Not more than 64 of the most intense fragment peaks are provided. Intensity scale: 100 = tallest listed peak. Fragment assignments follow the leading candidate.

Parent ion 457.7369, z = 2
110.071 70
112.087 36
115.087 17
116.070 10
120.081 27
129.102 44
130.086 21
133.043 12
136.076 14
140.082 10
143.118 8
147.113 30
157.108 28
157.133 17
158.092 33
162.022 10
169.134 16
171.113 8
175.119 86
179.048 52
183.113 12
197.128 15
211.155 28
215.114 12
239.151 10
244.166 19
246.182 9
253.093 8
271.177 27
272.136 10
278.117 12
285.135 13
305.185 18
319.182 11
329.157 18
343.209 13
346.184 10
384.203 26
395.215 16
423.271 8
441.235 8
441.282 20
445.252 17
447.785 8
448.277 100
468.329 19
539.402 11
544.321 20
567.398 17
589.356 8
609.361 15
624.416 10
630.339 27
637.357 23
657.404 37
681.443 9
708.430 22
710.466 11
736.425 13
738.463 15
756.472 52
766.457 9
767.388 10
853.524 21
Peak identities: 179.048 -> y1, 278.117 -> y2, 630.339 -> y5, 384.203 -> y6 2+, 285.135 -> b2, 441.235 -> b3, 637.357 -> b5, 319.182 -> b5 2+, 736.425 -> b6, 609.361 -> a5, 708.430 -> a6, 110.071 -> imm H, 112.087 -> imm R-NH3, 120.081 -> imm F, 133.043 -> imm C(cam)
Best candidate: FHRPVVC[+57.0215]
How sure: 0.95
Mods: carbamidomethylation on C7
Formula: C41H63N13O9S
Intensity explained: 27%
Bond coverage: 5 of 6
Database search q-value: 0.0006
Protein match: Acetyl-coenzyme A carboxylase carboxyl transferase subunit alpha (accA, A0A857DM99)
Residues: 146-152
Species: Dehalobacter restrictus
Stretches of unproven order: P4-V5

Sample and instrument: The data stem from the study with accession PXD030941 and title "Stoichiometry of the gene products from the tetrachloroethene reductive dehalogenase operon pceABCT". In terms of species, the sample is from Dehalobacter restrictus. Cell-free extracts and soluble and membrane fractions from cultures grown on H2 with tetrachloroethene were analysed by discovery shotgun proteomics. These runs guided peptide selection for a targeted, heavy-peptide quantification. Protease used: trypsin. MS instrument: Orbitrap Exploris 480 | fragmentation: HCD.